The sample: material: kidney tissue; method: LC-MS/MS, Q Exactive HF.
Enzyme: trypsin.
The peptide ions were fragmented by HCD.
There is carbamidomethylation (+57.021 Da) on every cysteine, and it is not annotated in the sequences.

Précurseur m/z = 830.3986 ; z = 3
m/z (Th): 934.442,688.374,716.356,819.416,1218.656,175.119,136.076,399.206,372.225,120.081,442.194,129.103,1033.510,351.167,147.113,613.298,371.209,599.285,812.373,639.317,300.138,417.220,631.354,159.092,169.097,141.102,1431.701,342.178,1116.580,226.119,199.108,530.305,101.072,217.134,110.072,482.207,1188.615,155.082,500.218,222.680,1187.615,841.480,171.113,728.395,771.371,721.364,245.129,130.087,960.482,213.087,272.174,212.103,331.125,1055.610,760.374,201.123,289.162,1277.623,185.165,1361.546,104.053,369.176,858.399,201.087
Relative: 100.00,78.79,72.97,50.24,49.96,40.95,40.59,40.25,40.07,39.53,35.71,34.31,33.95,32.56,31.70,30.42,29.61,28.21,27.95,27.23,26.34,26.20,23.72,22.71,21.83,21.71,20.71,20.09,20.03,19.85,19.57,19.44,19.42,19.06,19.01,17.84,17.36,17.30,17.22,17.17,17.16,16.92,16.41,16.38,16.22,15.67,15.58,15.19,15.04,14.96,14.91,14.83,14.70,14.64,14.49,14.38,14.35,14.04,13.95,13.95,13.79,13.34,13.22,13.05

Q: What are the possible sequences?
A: EAPAMVSVGESPGPFVDMGTLQNR, near certain

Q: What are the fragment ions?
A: y8 = 934.442, y6 = 688.374, y13²⁺ = 716.356, y7 = 819.416, y1 = 175.119, int. PAMV = 399.206, imm F = 120.081, y9 = 1033.510, b4-H2O = 351.167, int. PGPFVD = 613.298, b6 = 599.285, y11²⁺ = 639.317, int. PAM = 300.138, y3 = 417.220, y5 = 631.354, int. AP = 169.097, int. AP-CO = 141.102, y13 = 1431.701, y4 = 530.305, imm Q = 101.072, int. PF-CO = 217.134, b5-H2O = 482.207, int. PG = 155.082, b5 = 500.218, int. PF = 245.129, y2 = 289.162, y11 = 1277.623, imm M = 104.053, b4 = 369.176, b2 = 201.087

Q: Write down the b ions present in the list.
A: b2, b4, b5 and b6.

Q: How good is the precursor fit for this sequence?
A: From the calculated m/z, 830.3982, an error of +0.5 ppm follows.